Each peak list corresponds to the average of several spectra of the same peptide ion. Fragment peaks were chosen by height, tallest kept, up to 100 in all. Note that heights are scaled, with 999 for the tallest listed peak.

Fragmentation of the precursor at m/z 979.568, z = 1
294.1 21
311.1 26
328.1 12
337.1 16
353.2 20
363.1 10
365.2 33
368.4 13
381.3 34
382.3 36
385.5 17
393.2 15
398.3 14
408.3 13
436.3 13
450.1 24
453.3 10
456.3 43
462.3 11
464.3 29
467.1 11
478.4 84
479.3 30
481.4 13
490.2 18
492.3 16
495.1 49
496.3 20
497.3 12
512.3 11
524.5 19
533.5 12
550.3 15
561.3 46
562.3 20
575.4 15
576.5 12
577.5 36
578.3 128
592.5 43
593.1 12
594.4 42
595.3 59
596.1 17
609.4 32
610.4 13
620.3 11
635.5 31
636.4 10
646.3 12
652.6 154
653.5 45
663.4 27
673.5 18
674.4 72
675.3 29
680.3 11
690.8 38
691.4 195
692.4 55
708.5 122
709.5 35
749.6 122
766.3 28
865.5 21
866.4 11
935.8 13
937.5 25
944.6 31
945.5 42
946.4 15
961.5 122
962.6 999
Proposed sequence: NVNPVALPR [99%]
Formula: C43H74N14O12
Backbone bonds with an ion: 2 of 8
Protein: Cathepsin G (CTSG, P08311)
Position in protein: 123-131
Peak annotations: 652.6 = y6, 653.5 = y6 M+1, 708.5 = b7, 709.5 = b7 M+1, 749.6 = y7-NH3, 961.5 = precursor-H2O, 962.6 = precursor-NH3

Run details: Material from Homo sapiens was analysed. The spectra were recorded with CID fragmentation. Fragments were measured at unit resolution, so match them within 0.5 m/z.